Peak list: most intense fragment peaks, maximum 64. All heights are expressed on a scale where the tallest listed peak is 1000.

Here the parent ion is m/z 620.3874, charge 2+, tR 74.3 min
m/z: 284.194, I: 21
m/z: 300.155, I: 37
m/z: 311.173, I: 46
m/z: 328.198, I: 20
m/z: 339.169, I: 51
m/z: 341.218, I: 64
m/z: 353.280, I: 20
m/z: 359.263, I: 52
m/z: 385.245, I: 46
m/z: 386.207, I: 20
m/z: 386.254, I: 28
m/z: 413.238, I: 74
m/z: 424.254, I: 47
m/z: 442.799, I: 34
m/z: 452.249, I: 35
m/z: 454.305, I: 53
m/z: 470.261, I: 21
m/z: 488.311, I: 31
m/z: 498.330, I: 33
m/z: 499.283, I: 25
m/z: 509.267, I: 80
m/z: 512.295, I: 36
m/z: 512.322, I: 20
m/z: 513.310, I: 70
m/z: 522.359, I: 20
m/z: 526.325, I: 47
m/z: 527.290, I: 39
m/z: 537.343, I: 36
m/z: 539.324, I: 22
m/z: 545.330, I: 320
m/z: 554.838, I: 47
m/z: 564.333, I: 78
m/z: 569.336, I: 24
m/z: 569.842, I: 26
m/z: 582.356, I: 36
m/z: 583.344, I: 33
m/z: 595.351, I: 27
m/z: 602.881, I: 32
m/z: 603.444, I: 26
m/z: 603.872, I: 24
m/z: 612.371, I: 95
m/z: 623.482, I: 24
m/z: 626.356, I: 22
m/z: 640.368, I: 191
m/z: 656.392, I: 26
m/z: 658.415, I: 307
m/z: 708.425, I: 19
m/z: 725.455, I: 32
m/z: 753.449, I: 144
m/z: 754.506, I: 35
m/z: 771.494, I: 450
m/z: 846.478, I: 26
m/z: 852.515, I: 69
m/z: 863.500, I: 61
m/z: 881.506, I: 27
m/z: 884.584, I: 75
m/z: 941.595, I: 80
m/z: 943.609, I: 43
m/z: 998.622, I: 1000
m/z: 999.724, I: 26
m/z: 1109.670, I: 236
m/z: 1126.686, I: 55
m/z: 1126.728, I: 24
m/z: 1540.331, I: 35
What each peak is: y3 = 359.263, y4 = 488.311, y5 = 545.330, y6 = 658.415, y7 = 771.494, y7²⁺ = 386.254, y8 = 884.584, y8²⁺ = 442.799, y9 = 941.595, y10 = 998.622, y11 = 1126.686, b6 = 582.356, b9 = 881.506, y11-NH3 = 1109.670, y11-H2O²⁺ = 554.838, b4-NH3 = 339.169, b5-NH3 = 452.249, b9-H2O = 863.500, internal LGE = 300.155, internal GGIL = 341.218, internal LLGE = 413.238
Peptide matches:
  LQGGILLGEIVK	secure
Formula: C57H102N14O16; Monoisotopic mass: 1238.7598 Da; Precursor mass error: +0.3 ppm; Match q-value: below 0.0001; Order not shown by the fragments: I10-K12

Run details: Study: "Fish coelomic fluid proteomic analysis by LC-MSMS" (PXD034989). The proteins had been digested by trypsin. The experiment used timsTOF Pro as its mass spectrometer.